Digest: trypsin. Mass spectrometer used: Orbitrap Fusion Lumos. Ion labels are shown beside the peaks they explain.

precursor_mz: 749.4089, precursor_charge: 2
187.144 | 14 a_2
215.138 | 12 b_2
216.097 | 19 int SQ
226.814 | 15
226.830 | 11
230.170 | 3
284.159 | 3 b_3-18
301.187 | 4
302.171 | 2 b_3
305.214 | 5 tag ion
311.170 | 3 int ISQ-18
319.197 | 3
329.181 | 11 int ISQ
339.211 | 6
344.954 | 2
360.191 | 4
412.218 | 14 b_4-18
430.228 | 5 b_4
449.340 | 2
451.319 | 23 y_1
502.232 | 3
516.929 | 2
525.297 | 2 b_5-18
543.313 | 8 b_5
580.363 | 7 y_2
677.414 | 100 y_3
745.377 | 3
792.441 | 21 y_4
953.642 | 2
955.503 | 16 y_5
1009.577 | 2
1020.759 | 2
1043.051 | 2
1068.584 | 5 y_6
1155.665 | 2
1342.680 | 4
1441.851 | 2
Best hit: TISQLYDPEK[TMTpro]
ID confidence: confident
PTMs: a TMTpro tag on K10
Order not fixed by the main ion series: T1-I2